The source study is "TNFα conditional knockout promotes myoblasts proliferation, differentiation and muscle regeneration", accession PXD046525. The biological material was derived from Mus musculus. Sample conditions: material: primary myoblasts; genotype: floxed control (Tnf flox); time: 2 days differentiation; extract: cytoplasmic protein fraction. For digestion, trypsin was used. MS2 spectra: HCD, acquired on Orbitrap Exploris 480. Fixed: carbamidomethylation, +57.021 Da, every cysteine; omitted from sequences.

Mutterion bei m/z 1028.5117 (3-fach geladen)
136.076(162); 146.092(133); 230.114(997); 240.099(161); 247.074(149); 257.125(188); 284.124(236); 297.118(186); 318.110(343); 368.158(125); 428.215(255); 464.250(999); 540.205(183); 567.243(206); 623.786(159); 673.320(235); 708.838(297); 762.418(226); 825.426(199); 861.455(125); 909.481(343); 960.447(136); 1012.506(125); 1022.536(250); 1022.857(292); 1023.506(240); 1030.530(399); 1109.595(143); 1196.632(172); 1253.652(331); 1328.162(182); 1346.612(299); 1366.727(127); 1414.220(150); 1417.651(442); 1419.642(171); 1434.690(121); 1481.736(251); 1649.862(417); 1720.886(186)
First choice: QQGAGDLCPSHLVAPADLGSSLFANIPGYK (90%)
Modifications: only the fixed ones
Calculated mass: 3082.5182 Da
Matched intensity: 66%
Backbone bonds with an ion: 11 of 29
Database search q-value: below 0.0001
Measured neutral mass: 3082.513 Da
Explained peaks:
- Y immonium, 136.076
- b2-NH3, 240.099
- b2, 257.125
- PAD internal, 284.124
- b3-NH3, 297.118
- b4-NH3, 368.158
- y4, 464.250
- b6-NH3, 540.205
- b11-H2O^2, 567.243
- b12-H2O^2, 623.786
- b13-H2O^2, 673.320
- b14-H2O^2, 708.838
- y7, 762.418
- y16^2, 825.426
- y8, 909.481
- p-NH3^3, 1022.857
- y10, 1109.595
- y11, 1196.632
- y12, 1253.652
- b13-NH3, 1346.612
- y13, 1366.727
- y28^2, 1414.220
- b14-NH3, 1417.651
- b14, 1434.690
- y14, 1481.736
- y16, 1649.862
- y17, 1720.886